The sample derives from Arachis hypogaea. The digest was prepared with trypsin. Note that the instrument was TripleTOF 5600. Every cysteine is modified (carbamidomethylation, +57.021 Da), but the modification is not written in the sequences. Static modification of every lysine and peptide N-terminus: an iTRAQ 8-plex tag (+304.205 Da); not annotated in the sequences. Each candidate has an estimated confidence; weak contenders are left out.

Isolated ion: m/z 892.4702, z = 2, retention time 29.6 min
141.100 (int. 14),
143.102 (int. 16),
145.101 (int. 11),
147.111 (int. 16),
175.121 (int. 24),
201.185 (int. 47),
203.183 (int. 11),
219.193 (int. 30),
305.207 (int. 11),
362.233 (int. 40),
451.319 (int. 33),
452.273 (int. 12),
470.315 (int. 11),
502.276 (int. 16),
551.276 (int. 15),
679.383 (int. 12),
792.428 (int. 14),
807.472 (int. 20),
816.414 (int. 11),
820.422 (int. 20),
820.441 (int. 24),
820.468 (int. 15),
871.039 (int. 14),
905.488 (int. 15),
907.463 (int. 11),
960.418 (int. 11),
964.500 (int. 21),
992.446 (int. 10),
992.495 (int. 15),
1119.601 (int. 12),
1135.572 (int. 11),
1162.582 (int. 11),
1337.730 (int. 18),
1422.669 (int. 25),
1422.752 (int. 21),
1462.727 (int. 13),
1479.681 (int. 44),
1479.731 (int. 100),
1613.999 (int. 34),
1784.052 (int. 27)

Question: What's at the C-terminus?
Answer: R, that is, arginine.

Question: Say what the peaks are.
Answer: 175.121 -> y1 +R, 820.422 -> y7, 992.495 -> y9 +GD, 1162.582 -> y11 +GI, 362.233 -> b1 +G, 679.383 -> b4 +PYG, 964.500 -> b7 +IGD, 1462.727 -> b12

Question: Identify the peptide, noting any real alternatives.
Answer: GPYGIGDLGQEAFR
ID confidence: 99%
Other candidates: none found

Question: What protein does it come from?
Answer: 4-alpha-glucanotransferase (Ahy_B06g084118, A0A444YR98), residues 90 to 103; number of other genes with the same peptide: 1.

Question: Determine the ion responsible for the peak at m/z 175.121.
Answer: At m/z 175.121: y1, corresponding to the last residue (R), charge 1+.